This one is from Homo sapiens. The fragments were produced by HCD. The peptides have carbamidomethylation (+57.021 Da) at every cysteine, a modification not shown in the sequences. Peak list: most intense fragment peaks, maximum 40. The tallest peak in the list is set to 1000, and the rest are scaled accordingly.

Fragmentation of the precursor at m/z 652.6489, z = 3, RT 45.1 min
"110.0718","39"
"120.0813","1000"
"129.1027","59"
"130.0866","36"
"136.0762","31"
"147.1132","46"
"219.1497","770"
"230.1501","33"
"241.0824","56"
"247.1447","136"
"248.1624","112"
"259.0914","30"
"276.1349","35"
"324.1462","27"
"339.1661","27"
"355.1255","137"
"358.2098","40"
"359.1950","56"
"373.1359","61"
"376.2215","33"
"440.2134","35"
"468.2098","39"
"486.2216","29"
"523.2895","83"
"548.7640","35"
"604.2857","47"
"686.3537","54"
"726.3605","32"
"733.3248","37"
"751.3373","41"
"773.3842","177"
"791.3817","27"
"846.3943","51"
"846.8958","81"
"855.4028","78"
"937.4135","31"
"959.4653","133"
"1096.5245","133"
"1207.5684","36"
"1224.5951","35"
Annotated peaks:
110.07: Imm-H
120.08: Imm-F
129.10: y1-H2O
130.09: y1-NH3
136.08: Imm-Y
147.11: y1
219.15: a2
230.15: y2-H2O
241.08: int(EE-H2O)
247.14: b2
248.16: y2
259.09: int(EE)
276.13: int(FQ)
324.15: int(HW)
355.13: int(EEN-H2O)
358.21: y3-H2O
359.20: y3-NH3
373.14: int(EEN)
376.22: y3
486.22: int(EENL)
523.29: y4
548.76: y8^2
604.29: y9-NH3^2
686.35: y5
726.36: y11^2
773.38: y6
846.90: y13-NH3^2
855.40: y13^2
959.47: y7
1096.52: y8
1207.57: y9-NH3
1224.60: y9
Potential peptides:
1. FVEENLQHWSYFQTK - almost certain
Modifications: none
Explained intensity: 93%
Cleavages seen: 11 of 14
Protein match: ADP-ribosylhydrolase ARH1 (ADPRH, P54922)
Location: 212-226
Taxon: Homo sapiens
Neutral mass: 1954.925 Da